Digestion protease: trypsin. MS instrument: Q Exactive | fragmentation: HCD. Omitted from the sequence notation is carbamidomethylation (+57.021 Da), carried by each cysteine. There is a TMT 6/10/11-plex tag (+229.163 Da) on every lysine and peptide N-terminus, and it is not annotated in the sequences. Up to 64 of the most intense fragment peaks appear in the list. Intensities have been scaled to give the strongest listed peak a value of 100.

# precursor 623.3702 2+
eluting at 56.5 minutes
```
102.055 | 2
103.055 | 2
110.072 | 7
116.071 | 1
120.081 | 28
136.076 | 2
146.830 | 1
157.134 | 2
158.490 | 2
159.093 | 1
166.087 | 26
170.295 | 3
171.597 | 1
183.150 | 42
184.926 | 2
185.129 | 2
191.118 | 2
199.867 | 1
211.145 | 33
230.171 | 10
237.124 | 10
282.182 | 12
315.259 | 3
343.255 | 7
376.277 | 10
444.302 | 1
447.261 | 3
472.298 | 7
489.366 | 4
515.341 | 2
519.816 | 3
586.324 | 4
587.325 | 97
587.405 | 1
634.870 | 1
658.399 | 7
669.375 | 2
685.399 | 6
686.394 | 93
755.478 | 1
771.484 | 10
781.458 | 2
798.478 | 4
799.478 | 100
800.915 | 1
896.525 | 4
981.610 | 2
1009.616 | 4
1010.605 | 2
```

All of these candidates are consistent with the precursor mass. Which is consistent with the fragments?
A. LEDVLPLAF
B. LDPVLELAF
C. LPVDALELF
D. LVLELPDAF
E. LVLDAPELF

A

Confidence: secure
Fragment annotation: 102.055: imm(E), 120.081: imm(F), 157.134: int(LA-CO), 166.087: y1, 183.150: int(LP-CO), 185.129: int(LA), 211.145: int(LP), 230.171: cleaved tag, 237.124: y2, 282.182: int(PLA), 315.259: a1, 343.255: b1, 444.302: a2, 447.261: y4, 472.298: b2, 587.325: b3, 658.399: a4, 686.394: b4, 771.484: a5, 799.478: b5, 896.525: b6, 1009.616: b7